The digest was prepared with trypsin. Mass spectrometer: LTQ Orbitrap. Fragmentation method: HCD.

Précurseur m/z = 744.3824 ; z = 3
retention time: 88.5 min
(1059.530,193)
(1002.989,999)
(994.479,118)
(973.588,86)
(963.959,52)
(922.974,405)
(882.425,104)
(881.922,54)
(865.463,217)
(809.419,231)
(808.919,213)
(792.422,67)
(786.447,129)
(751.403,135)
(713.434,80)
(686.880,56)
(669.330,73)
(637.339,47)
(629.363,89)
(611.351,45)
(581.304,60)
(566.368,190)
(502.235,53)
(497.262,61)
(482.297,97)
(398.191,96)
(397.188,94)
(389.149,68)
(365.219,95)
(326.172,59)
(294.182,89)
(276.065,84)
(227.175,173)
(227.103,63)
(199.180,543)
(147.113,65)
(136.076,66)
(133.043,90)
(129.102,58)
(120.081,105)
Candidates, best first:
1. ILC[Carbamidomethyl]DIDEVIRPDANLEAFK - very strong
Modified residues: carbamidomethylation on C3
Chemical formula: C98H159N25O32S
Error: -2.2 ppm
Matched intensity: 72%
Backbone bonds with an ion: 11 of 18
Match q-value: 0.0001
Measured neutral mass: 2230.125 Da
Stretches of unproven order: V8-D12, A13-E16
Peak annotations:
- imm. F, 120.081
- y1-H2O, 129.102
- imm. C(cam), 133.043
- y1, 147.113
- a2, 199.180
- b2, 227.175
- int C[Carbamidomethyl]D, 276.065
- y2, 294.182
- y3, 365.219
- int LC[Carbamidomethyl]D, 389.149
- b4, 502.235
- y12 2+, 686.880
- y13 2+, 751.403
- y7, 792.422
- y14 2+, 808.919
- y14 2+ isotope, 809.419
- y15 2+, 865.463
- y16 2+, 922.974
- y17-NH3 2+, 994.479
- y17 2+, 1002.989
- y18 2+, 1059.530